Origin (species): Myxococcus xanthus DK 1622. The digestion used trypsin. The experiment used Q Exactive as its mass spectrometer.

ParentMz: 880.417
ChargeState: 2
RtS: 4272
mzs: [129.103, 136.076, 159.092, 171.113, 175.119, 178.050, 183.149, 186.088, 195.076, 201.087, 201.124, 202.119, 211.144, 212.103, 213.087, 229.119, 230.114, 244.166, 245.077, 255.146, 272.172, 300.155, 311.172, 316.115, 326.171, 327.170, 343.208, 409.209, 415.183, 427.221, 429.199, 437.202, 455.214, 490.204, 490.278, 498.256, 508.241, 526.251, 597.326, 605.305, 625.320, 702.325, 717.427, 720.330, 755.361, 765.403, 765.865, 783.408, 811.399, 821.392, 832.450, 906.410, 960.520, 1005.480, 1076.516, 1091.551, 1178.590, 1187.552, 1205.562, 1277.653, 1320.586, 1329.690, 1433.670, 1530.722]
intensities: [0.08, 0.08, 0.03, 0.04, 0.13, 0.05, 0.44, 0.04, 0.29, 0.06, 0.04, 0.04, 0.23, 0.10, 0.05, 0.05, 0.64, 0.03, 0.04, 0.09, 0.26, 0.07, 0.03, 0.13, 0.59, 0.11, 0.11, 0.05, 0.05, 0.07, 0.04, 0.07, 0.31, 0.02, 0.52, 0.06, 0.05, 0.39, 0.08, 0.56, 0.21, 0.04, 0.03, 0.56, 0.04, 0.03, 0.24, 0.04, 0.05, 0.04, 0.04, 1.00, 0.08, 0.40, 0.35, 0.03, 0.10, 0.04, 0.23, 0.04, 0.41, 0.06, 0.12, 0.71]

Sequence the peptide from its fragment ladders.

Charge 2+ and m/z 880.417 put the neutral mass of the precursor at 1758.819 Da.

Reading the y ions from the C-terminus, with water plus a proton (19.018) as the start:
y1 175.119: +156.101 = R
y2 272.172: +97.053 = P
y3 343.208: +71.036 = A
y4 490.278: +147.070 = F
y5 605.305: +115.027 = D
y6 720.330: +115.025 = maybe D
y7 906.410: +186.080 = W
y8 1005.480: +99.070 = V
y9 1076.516: +71.036 = A
y10 1205.562: +129.046 = E
y11 1320.586: +115.024 = D
y12 1433.670: +113.084 = L/I
y13 1530.722: +97.052 = P
Difference between MH+ and the last y ion: 229.10 = maybe Q + T; order not shown

From the N-terminus, the b series, with one proton (1.007) as its origin:
b2 230.114: +229.107 = maybe Q + T; order not shown
b3 327.170: +97.056 = P
b ion 755.361: +428.191 = an unassigned stretch

Combined: <229.107>PLDEAVW<115.025>DFAPR. These steps give only the mass of each gap. I and L are not distinguished.

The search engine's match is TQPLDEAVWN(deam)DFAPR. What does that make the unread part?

229.107 Da is TQ, whose residues add up to 229.106.
115.025 Da is N(deam), whose residues add up to 115.027.
Calculated mass 1758.821 Da; observed 1758.819 Da.

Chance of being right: 99%
Assignments: 159.092 imm W, 171.113 int(AV), 175.119 y1, 183.149 int(PL-28), 201.087 int(EA), 201.124 int(LD-28), 202.119 a2, 211.144 int(PL), 212.103 b2-18, 213.087 b2-17, 229.119 int(LD), 230.114 b2, 245.077 int(DE), 255.146 y2-17, 272.172 y2, 300.155 int(EAV), 316.115 int(DEA), 326.171 int(PLD), 327.170 b3, 343.208 y3, 415.183 int(DEAV), 429.199 int(LDEA), 455.214 int(PLDE), 490.278 y4, 526.251 int(PLDEA), 605.305 y5, 625.320 int(PLDEAV), 702.325 y6-18, 720.330 y6, 755.361 b7, 765.865 y13(2+), 906.410 y7, 1005.480 y8, 1076.516 y9, 1187.552 y10-18, 1205.562 y10, 1320.586 y11, 1433.670 y12, 1530.722 y13